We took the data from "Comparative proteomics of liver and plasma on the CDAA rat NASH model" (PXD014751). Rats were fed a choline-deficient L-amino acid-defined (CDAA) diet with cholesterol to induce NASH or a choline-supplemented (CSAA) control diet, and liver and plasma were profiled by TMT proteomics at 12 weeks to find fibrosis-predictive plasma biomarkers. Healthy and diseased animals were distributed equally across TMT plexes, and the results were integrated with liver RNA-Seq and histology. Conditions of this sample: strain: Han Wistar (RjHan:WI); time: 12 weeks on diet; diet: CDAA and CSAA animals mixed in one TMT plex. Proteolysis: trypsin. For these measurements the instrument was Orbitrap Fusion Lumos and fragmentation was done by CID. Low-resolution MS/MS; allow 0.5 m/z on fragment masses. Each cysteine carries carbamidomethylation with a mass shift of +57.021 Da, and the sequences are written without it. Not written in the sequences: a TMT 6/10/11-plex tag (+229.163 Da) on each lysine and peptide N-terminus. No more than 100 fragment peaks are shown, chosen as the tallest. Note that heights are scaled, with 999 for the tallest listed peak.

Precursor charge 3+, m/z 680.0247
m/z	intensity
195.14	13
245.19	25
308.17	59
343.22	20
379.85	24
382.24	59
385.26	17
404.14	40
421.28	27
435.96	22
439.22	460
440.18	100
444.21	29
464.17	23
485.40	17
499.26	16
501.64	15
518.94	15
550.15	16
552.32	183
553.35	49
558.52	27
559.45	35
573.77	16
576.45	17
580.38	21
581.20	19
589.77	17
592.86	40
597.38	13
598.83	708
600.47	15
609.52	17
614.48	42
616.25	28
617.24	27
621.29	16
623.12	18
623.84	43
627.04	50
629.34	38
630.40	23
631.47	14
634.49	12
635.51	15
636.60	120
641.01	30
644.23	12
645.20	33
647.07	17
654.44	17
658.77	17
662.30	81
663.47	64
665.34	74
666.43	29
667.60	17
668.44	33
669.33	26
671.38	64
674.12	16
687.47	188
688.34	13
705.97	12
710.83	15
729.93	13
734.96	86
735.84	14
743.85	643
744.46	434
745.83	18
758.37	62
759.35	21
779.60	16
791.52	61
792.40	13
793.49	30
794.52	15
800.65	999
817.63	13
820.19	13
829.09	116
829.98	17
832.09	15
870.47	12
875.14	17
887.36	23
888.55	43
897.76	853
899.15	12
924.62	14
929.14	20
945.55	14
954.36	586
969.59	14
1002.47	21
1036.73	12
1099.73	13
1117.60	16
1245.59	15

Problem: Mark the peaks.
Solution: 245.19 -> y(2) +LL | 382.24 -> y(3) +H | 439.22 -> y(4) +G | 552.32 -> y(5) +L | 665.34 -> y(6) +L | 793.49 -> y(7) +Q | 641.01 -> y(11)++ | 343.22 -> b(1) +I | 629.34 -> b(4) +SQA | 758.37 -> b(5) +E | 887.36 -> b(6) +E | 1002.47 -> b(7) +D | 559.45 -> b(8)++ +D | 687.47 -> b(10)++ +QQ | 743.85 -> b(11)++ +L | 800.65 -> b(12)++ +L | 829.09 -> b(13)++ +G | 897.76 -> b(14)++ +H | 954.36 -> b(15)++ +L | 421.28 -> y(4)-H2O | 734.96 -> b(11)-H2O++ | 791.52 -> b(12)-H2O++ | 888.55 -> b(14)-H2O++ | 440.18 -> y(4) 13C | 553.35 -> y(5) 13C | 666.43 -> y(6) 13C | 759.35 -> b(5) 13C | 794.52 -> y(7) 13C

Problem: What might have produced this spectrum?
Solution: ISQAEEDDQQLLGHLL
Confidence: near certain
Lower-ranked matches: none

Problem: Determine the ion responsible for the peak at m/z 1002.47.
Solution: m/z 1002.47 is due to b(7), that is, the first 7 residues (ISQAEED), charge 1+.